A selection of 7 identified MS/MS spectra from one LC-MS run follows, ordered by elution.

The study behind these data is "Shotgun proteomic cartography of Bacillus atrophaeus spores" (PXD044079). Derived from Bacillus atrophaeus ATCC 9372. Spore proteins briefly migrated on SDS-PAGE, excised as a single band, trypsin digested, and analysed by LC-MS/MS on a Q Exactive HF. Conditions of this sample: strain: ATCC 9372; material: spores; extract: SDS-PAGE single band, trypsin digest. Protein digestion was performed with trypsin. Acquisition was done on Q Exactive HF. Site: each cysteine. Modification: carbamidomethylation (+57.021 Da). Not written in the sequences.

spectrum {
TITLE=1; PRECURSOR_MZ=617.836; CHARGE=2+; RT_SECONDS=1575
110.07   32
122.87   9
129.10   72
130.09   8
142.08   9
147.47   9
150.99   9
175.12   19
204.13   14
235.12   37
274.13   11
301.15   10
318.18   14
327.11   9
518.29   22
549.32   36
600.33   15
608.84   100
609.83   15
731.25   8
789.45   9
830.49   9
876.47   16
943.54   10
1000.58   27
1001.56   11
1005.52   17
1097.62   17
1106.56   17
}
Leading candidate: KTESGTISLNGK [99%]
Fragment ions: 204.13 -> y2; 318.18 -> y3; 518.29 -> y5; 789.45 -> y8; 876.47 -> y9; 1005.52 -> y10; 1106.56 -> y11; 129.10 -> y1-H2O; 130.09 -> y1-NH3; 301.15 -> y3-NH3

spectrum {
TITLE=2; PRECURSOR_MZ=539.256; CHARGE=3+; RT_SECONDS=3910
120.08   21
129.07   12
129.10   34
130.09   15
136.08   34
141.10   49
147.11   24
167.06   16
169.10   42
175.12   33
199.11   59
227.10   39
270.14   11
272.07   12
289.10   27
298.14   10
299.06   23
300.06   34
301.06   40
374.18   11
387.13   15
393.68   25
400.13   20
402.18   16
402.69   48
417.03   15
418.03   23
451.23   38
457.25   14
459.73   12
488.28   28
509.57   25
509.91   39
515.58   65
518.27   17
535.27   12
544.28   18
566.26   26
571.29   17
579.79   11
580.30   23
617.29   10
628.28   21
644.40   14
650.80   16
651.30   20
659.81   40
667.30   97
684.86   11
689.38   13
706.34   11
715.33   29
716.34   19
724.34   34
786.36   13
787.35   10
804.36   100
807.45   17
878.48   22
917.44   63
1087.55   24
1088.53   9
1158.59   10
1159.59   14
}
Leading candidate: APECAGIIHTDFER [99%]
Fragment ions: 175.12 -> y1; 451.23 -> y3; 566.26 -> y4; 667.30 -> y5; 804.36 -> y6; 402.69 -> y6++; 917.44 -> y7; 1087.55 -> y9; 544.28 -> y9++; 1158.59 -> y10; 579.79 -> y10++; 659.81 -> y11++; 724.34 -> y12++; 515.58 -> y13+++; 169.10 -> b2; 298.14 -> b3; 786.36 -> y6-H2O; 787.35 -> y6-NH3; 393.68 -> y6-H2O++; 535.27 -> y9-H2O++; 571.29 -> y10-NH3++; 650.80 -> y11-H2O++; 651.30 -> y11-NH3++; 715.33 -> y12-H2O++; 141.10 -> a2; 270.14 -> a3; 129.07 -> internal-AG; 199.11 -> internal-PE-CO; 227.10 -> internal-PE; 289.10 -> internal-CAG; 387.13 -> internal-PEC; 402.18 -> internal-CAGI; 628.28 -> internal-PECAGI; 120.08 -> immonium F; 1159.59 -> y10 isotope

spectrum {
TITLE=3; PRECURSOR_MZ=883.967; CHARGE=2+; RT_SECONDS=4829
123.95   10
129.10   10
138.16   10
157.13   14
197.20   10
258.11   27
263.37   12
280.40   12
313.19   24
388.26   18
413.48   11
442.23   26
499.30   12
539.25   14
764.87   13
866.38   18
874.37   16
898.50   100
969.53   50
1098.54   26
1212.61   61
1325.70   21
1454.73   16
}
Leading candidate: ALQELNEAPENAVLQK [90%]
Fragment ions: 388.26 -> y3; 898.50 -> y8; 969.53 -> y9; 1212.61 -> y11; 1325.70 -> y12; 1454.73 -> y13; 313.19 -> b3; 442.23 -> b4; 129.10 -> y1-H2O; 157.13 -> a2; 258.11 -> internal-QE

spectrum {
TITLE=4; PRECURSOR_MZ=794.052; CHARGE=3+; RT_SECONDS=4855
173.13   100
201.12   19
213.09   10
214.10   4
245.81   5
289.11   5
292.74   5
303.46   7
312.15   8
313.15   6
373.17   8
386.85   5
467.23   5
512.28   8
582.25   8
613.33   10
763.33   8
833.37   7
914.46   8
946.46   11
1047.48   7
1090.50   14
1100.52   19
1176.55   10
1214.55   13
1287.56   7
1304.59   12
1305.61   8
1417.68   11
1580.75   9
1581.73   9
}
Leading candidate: SISGGSPDVYIQSM[Oxidation]SELTHVEK [90%]
Fragment ions: 512.28 -> y4; 613.33 -> y5; 1176.55 -> y10; 1304.59 -> y11; 1417.68 -> y12; 1580.75 -> y13; 946.46 -> y16++; 1090.50 -> y20++; 201.12 -> b2; 1287.56 -> y11-NH3; 914.46 -> y16-CH4SO++; 173.13 -> a2; 213.09 -> internal-PD; 289.11 -> internal-SGGS; 312.15 -> internal-PDV

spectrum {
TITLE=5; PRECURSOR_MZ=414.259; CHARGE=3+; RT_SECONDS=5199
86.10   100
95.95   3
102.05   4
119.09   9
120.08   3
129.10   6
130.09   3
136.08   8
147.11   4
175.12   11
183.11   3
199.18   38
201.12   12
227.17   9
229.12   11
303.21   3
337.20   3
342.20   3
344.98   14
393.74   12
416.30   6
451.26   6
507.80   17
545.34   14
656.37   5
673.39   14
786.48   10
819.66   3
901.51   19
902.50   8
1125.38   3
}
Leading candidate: ILLDLQELKR [99%]
Fragment ions: 175.12 -> y1; 303.21 -> y2; 416.30 -> y3; 545.34 -> y4; 673.39 -> y5; 337.20 -> y5++; 786.48 -> y6; 393.74 -> y6++; 901.51 -> y7; 451.26 -> y7++; 507.80 -> y8++; 227.17 -> b2; 656.37 -> y5-NH3; 199.18 -> a2; 201.12 -> internal-LD-CO; 229.12 -> internal-LD; 342.20 -> internal-LLD; 86.10 -> immonium L/I; 102.05 -> immonium E

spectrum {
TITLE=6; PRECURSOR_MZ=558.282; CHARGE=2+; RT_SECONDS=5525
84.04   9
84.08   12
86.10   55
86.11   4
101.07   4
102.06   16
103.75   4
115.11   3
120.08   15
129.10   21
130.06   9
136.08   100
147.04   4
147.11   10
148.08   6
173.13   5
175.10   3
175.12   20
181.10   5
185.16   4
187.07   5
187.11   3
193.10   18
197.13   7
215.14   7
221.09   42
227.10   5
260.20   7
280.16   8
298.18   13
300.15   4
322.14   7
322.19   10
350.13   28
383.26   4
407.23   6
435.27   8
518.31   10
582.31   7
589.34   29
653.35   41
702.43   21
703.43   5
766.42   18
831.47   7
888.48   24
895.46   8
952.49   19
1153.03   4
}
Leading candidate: YGEIAM[Oxidation]IFR [99%]
Fragment ions: 175.12 -> y1; 322.19 -> y2; 435.27 -> y3; 582.31 -> y4; 653.35 -> y5; 766.42 -> y6; 895.46 -> y7; 952.49 -> y8; 221.09 -> b2; 350.13 -> b3; 518.31 -> y4-CH4SO; 589.34 -> y5-CH4SO; 831.47 -> y7-CH4SO; 193.10 -> a2; 322.14 -> a3; 187.07 -> internal-GE; 300.15 -> internal-GEI; 84.04 -> immonium E-H2O; 86.10 -> immonium L/I; 102.06 -> immonium E; 120.08 -> immonium F; 136.08 -> immonium Y

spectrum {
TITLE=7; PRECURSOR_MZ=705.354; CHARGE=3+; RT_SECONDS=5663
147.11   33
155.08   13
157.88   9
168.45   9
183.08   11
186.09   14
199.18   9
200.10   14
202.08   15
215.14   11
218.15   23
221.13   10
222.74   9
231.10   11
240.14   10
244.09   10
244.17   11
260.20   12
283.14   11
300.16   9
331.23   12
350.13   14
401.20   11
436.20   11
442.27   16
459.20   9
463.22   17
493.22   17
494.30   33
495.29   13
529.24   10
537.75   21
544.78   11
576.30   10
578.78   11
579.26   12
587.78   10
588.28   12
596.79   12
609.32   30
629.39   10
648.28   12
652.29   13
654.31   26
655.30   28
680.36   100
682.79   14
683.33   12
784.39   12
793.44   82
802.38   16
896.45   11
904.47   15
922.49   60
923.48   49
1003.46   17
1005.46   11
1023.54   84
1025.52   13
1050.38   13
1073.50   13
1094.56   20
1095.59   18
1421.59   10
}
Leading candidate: QATKQDFSNATELADYLAK [99%]
Fragment ions: 147.11 -> y1; 218.15 -> y2; 331.23 -> y3; 494.30 -> y4; 609.32 -> y5; 680.36 -> y6; 793.44 -> y7; 922.49 -> y8; 1023.54 -> y9; 1094.56 -> y10; 200.10 -> b2; 596.79 -> b11++; 904.47 -> y8-H2O; 183.08 -> b2-NH3; 283.14 -> b3-H2O; 655.30 -> b6-NH3; 802.38 -> b7-NH3; 401.20 -> b7-H2O++; 1003.46 -> b9-NH3; 1073.50 -> b10-H2O; 537.75 -> b10-NH3++; 587.78 -> b11-H2O++; 588.28 -> b11-NH3++; 186.09 -> internal-NA; 202.08 -> internal-SN; 231.10 -> internal-TE; 244.09 -> internal-QD; 300.16 -> internal-LAD; 350.13 -> internal-DFS; 463.22 -> internal-LADY